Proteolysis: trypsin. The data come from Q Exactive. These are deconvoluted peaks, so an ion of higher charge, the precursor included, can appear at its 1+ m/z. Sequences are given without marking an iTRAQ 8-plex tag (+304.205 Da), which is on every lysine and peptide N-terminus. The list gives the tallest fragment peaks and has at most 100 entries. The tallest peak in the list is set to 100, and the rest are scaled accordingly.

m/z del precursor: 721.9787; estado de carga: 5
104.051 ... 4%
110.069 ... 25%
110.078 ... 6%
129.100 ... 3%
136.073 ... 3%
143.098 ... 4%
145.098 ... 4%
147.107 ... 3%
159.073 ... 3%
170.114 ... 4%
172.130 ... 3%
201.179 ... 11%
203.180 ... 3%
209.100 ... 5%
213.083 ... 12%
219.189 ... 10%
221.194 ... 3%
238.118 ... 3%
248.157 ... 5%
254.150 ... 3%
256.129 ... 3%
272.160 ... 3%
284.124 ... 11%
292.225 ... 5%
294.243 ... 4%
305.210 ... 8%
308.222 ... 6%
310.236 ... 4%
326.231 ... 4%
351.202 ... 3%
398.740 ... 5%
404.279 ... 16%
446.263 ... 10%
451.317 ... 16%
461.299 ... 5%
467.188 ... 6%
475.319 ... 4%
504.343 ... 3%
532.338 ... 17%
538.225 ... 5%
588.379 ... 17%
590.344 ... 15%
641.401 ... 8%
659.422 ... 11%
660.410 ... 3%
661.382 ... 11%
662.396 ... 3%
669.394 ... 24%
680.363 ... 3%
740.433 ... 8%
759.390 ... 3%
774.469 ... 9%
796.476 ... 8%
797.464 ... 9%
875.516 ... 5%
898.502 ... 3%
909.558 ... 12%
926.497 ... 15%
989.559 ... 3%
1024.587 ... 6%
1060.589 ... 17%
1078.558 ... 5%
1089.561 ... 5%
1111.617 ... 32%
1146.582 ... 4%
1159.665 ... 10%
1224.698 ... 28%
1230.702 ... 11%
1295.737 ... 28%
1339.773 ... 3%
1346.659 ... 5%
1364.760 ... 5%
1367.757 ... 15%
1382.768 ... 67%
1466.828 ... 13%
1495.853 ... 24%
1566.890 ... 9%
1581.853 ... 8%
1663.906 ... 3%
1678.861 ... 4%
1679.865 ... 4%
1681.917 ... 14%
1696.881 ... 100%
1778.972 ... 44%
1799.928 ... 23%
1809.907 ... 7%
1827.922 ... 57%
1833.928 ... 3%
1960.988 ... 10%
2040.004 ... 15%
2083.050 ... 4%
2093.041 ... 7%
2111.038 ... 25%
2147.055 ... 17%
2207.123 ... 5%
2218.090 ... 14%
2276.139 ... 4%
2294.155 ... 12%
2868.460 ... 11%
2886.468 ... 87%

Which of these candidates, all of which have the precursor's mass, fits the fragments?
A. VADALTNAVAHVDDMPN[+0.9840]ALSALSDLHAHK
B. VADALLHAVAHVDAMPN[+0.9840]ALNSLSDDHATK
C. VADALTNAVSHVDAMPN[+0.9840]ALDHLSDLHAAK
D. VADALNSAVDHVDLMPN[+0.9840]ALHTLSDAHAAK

Candidate A. Matches among the b and y ions: 31 for A, 6 for B, 13 for C and 6 for D.

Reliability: very strong
Explained peaks: 104.051: M immonium | 110.069: H immonium | 254.150: internal ALS-H2O | 272.160: internal ALS | 284.124: internal PN[+0.9840]A | 398.740: y4++ | 404.279: b1 | 451.317: y1 | 467.188: internal HVDD | 475.319: b2 | 588.379: y2 | 590.344: b3 | 641.401: y3-H2O | 661.382: b4 | 774.469: b5 | 796.476: y4 | 875.516: b6 | 909.558: y5 | 989.559: b7 | 1024.587: y6 | 1060.589: b8 | 1111.617: y7 | 1159.665: b9 | 1224.698: y8 | 1230.702: b10 | 1295.737: y9 | 1364.760: y10-H2O | 1367.757: b11 | 1382.768: y10 | 1466.828: b12 | 1495.853: y11 | 1566.890: y12 | 1581.853: b13 | 1663.906: y13-H2O | 1678.861: b14-H2O | 1679.865: b14-NH3 | 1681.917: y13 | 1696.881: b14 | 1778.972: y14 | 1799.928: a15 | 1809.907: b15-H2O | 1827.922: b15 | 2040.004: b17 | 2083.050: a18 | 2093.041: b18-H2O | 2111.038: b18